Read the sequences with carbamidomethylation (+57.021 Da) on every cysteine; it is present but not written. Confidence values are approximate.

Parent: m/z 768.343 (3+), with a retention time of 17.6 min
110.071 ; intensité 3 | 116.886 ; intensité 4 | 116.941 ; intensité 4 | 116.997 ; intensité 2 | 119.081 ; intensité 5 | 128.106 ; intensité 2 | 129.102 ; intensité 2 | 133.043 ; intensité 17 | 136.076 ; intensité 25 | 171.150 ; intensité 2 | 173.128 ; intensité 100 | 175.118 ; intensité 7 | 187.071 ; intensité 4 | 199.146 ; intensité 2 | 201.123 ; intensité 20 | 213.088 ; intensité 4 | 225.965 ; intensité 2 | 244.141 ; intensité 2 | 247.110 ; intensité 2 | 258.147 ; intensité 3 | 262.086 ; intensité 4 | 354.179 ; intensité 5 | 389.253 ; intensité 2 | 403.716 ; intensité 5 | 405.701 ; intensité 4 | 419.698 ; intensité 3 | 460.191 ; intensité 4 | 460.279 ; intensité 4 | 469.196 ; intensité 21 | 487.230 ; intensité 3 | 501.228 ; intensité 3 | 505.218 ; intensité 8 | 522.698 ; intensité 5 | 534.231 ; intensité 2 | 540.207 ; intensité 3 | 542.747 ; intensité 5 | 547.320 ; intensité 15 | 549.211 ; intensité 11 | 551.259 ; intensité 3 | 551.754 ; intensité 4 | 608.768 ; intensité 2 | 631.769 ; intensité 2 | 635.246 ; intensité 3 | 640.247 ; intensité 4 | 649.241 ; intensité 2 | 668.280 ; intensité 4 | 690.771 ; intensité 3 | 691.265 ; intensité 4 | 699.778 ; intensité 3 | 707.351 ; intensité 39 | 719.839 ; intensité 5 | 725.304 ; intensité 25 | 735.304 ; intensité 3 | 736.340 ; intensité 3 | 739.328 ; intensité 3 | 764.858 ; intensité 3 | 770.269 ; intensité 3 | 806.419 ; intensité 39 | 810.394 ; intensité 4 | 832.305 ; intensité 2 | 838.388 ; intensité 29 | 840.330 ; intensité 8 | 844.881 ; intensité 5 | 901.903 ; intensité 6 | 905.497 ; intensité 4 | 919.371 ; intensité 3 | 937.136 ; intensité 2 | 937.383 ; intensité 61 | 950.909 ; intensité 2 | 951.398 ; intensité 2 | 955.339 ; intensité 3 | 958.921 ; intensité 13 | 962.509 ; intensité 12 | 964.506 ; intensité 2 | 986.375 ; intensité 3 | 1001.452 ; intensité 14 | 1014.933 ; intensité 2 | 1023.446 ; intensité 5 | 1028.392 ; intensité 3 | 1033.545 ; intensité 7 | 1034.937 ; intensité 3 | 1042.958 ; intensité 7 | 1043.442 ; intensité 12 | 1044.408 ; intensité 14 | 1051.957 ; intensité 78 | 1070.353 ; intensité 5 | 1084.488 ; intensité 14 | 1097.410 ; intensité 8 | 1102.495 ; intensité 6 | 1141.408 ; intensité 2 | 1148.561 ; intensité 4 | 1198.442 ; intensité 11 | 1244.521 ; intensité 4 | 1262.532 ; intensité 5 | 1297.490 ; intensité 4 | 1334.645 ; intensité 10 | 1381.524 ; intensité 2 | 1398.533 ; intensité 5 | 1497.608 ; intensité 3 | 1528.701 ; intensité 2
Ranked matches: {"SIGENNCGHGEDAGVVCSATIR": "firm, 99%"}
Mods: only the fixed ones | Explained intensity: 54% | Bond coverage: 18 of 21
Explained peaks: a2 (173.128); y20 2+ (1051.957); y6 (707.351); y7 (806.419); b2 (201.123); Imm-C(cam) (133.043); y5 (547.320); y18 2+ (958.921); y20-NH3 2+ (1043.442); y9 (962.509); y13 (1334.645); y1 (175.118); y10 (1033.545); y20-H2O 2+ (1042.958); y17 2+ (901.903); y16 2+ (844.881); y6 2+ (354.179); b14 (1398.533); y19 2+ (1023.446); y7 2+ (403.716); y8 (905.497); y11 (1148.561); internal GE (187.071); b14-NH3 2+ (691.265); b3 (258.147); b15 (1497.608); Imm-H (110.071); b14 2+ (699.778); y15 2+ (764.858); b5 (501.228); y14 2+ (736.340); y21 3+ (739.328); b14-H2O 2+ (690.771); y15 (1528.701); b14-NH3 (1381.524); internal VV (199.146); y3 (389.253); internal VV-CO (171.150); y19-NH3 2+ (1014.933)

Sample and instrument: The biological material was derived from Scophthalmus maximus. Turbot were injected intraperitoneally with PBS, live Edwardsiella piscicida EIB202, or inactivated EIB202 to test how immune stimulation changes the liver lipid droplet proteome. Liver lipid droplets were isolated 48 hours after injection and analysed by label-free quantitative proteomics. Recorded for this sample: material: liver lipid droplets; time: 48 hours post-injection; treatment: PBS injection (control). Proteolysis: trypsin. Data were collected with HCD fragmentation on Q Exactive HF.